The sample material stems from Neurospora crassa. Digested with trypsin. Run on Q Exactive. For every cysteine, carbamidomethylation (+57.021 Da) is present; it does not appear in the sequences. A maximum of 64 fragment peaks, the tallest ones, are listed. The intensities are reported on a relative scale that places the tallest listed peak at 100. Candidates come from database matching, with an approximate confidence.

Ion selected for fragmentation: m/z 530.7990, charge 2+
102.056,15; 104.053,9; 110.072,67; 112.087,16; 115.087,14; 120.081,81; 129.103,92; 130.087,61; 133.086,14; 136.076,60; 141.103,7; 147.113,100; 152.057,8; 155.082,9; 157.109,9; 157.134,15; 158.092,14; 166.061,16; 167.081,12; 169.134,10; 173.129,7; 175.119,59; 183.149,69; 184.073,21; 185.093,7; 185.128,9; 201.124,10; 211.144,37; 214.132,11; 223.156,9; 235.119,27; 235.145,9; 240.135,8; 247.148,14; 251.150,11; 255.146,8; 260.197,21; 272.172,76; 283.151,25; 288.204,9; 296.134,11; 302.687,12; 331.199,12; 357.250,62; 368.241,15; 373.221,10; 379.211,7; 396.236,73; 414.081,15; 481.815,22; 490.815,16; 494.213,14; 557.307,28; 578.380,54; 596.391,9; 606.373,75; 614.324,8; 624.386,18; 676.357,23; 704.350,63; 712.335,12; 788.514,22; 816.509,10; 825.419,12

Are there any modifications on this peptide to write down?
Yes: phosphorylation on S3.

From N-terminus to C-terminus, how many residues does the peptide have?
A total of 9 residues.

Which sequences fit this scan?
RGS[Phospho]IPLPLK
Reliability: 99%

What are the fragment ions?
147.113 [y1], 260.197 [y2], 357.250 [y3], 214.132 [b2], 494.213 [b4], 296.134 [b5^2+], 704.350 [b6], 129.103 [y1-H2O], 130.087 [y1-NH3], 283.151 [b3-H3PO4], 396.236 [b4-H3PO4], 247.148 [b5-H3PO4^2+], 606.373 [b6-H3PO4], 816.509 [b8-H3PO4], 676.357 [a6], 481.815 [prec-H3PO4^2+], 112.087 [immonium R-NH3]

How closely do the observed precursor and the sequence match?
Theory gives m/z 530.7994; the error is then -0.7 ppm.

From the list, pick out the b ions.
b2, b4, b5 and b6.

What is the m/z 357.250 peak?
At m/z 357.250 the ion is y3, which denotes the last 3 residues (PLK), charge 1+.